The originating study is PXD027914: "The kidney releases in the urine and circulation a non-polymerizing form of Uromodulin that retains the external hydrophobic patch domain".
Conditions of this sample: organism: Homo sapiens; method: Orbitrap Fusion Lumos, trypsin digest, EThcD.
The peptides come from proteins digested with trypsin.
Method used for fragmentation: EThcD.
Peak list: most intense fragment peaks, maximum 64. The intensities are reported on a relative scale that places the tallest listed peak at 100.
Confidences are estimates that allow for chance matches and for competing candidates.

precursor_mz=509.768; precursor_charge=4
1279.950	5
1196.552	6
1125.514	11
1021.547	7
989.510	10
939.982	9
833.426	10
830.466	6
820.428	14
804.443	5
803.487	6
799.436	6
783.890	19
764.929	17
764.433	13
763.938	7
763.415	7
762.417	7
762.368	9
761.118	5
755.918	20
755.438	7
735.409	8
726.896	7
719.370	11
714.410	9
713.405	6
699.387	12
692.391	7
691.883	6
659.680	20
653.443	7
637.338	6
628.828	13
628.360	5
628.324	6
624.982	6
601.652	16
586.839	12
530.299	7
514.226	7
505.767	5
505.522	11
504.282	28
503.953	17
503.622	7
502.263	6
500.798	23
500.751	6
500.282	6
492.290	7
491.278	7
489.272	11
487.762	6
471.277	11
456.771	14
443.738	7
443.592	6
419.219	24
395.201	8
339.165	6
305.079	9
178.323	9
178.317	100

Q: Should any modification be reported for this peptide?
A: No, none to report.

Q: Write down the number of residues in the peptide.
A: Peptide length = 18 residues.

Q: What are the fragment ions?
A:
- y12++, 699.39
- z4+, 471.28
- z6+ +IE, 713.41
- z8++ +AK, 456.77
- z13++, 726.90
- z14++ +A, 762.42
- z17+++ +SFD, 624.98
- c4+, 514.23
- c10+, 1125.51
- c11+ +A, 1196.55
- c13++ +KI, 719.37
- c14++ +E, 783.89
- c15++ +V, 833.43
- c17++ +NV, 939.98
- z6+H+, 714.41

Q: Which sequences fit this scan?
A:
#1 FSFDAAKPEDAKIEVNVR (prob. 99%)